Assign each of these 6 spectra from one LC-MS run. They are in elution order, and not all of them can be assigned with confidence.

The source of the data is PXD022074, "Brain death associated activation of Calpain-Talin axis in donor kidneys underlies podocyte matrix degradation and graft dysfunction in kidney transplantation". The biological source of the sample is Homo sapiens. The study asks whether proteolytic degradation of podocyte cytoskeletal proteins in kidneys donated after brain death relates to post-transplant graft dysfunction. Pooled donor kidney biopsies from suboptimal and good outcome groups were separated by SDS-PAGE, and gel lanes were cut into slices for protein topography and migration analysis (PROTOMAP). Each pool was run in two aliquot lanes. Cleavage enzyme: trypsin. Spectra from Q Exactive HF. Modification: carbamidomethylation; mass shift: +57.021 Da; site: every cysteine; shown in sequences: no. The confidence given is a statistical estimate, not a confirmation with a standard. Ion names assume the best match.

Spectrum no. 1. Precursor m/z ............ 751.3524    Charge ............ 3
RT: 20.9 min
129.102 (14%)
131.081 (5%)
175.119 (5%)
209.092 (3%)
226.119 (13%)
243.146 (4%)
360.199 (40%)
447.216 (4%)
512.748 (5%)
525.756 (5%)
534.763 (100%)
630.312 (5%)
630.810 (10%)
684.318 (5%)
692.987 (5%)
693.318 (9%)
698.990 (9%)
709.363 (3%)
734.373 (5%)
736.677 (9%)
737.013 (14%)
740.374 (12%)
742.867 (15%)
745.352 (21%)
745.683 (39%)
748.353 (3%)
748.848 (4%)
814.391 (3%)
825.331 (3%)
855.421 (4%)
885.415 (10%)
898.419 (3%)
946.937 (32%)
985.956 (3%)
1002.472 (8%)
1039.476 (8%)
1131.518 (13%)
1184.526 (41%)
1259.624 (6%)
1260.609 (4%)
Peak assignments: 175.119 is y1, 360.199 is y3, 814.391 is y8, 885.415 is y9, 1184.526 is y12, 740.374 is b8, 534.763 is b11²⁺, 684.318 is b14²⁺, 748.353 is b16²⁺, 946.937 is b20²⁺, 1039.476 is b22²⁺, 525.756 is b11-H2O²⁺, 131.081 is a2, 745.352 is prec-H2O³⁺, 745.683 is prec-NH3³⁺, 226.119 is int(PQ), 748.848 is b16²⁺ 13C
Sequence: GTP[Oxidation]GTRGPRGDP[Oxidation]GEAGPQGDQGR [less likely]
Measured neutral mass: 2251.035 Da

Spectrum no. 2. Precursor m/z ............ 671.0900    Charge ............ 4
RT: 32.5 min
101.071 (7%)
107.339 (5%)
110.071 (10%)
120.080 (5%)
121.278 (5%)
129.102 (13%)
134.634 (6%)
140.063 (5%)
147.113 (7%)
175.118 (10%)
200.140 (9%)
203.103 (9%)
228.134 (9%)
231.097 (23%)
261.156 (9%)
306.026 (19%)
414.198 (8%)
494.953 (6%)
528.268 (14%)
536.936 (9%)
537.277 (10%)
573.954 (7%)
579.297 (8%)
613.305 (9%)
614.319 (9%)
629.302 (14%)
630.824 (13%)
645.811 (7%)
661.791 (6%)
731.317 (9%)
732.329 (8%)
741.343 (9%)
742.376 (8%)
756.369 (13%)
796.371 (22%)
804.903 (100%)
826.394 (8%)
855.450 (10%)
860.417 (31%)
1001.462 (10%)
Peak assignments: 147.113 is y1, 261.156 is y2, 756.369 is y14²⁺, 804.903 is y15²⁺, 536.936 is y15³⁺, 231.097 is b2, 731.317 is b8, 129.102 is y1-H2O, 860.417 is y16-NH3²⁺, 826.394 is b9-H2O, 203.103 is a2, 200.140 is int(VQ-CO), 228.134 is int(VQ), 414.198 is int(PSASA), 101.071 is Q immonium, 110.071 is H immonium
Sequence: TESPSASALVQPPANTEEGKTHSVNK isolated at M+2 [about even]
Measured neutral mass: 2680.331 Da (M+2 peak)

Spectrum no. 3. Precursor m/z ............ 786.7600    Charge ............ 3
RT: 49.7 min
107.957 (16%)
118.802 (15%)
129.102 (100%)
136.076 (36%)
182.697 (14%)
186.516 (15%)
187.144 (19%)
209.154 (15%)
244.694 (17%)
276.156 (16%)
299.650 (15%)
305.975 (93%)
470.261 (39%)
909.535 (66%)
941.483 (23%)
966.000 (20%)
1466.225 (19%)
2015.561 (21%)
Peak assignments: 276.156 is y2, 470.261 is y4, 909.535 is y8, 941.483 is b9, 129.102 is y1-H2O, 136.076 is Y immonium
Sequence: KTDPLSLEGYVSSAPLTKPPEK isolated at M+1 [about even]
Measured neutral mass: 2357.258 Da (M+1 peak)

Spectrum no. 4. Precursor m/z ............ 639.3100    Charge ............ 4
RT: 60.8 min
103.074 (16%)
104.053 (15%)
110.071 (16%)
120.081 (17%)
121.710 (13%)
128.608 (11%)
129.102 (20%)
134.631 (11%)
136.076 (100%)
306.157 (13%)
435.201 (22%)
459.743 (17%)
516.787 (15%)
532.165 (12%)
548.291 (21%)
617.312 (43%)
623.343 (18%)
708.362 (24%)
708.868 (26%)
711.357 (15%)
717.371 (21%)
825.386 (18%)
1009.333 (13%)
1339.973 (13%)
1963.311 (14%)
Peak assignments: 306.157 is y2, 435.201 is y3, 548.291 is y4, 711.357 is y5, 825.386 is y6, 459.743 is b8²⁺, 617.312 is b11²⁺, 717.371 is b13²⁺, 708.362 is b13-H2O²⁺, 708.868 is b13-NH3²⁺, 104.053 is M immonium, 110.071 is H immonium, 136.076 is Y immonium
Sequence: LRIPDDHAISDLSMYNYIEMR isolated at M+2 [highly likely]
Share of listed intensity explained: 67% | Source protein: Kynurenine 3-monooxygenase (KMO, O15229) | Protein's organism: Homo sapiens | Measured neutral mass: 2553.211 Da (M+2 peak)

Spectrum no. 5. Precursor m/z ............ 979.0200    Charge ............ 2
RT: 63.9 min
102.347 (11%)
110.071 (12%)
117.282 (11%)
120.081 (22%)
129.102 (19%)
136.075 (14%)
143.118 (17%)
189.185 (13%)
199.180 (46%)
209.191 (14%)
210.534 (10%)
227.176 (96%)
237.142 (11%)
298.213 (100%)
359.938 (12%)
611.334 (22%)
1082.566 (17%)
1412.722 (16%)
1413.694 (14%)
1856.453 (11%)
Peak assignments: 611.334 is y5, 1082.566 is y9, 227.176 is b2, 298.213 is b3, 129.102 is y1-H2O, 199.180 is a2, 120.081 is F immonium, 136.075 is Y immonium
Sequence: LLAVFNSEQETITSLYK isolated at M+1 [about even]; alternatively LLAVFN[Deamidated]SEQETITSLYK [less likely]
Either deamidation, or the instrument picked a heavier isotope.
Measured neutral mass: 1956.025 Da (M+1 peak)

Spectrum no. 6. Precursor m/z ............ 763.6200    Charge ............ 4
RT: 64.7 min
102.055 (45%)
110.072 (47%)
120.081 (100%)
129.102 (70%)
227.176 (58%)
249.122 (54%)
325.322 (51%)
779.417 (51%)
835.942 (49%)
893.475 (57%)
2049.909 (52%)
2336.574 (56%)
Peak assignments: 779.417 is y13²⁺, 835.942 is y14²⁺, 893.475 is y15²⁺, 2049.909 is b18, 102.055 is a1, 249.122 is a2, 120.081 is F immonium
Sequence: EFEETMDALQADIDQLEAEKAELKQR isolated at M+1 [about even]
Measured neutral mass: 3050.451 Da (M+1 peak)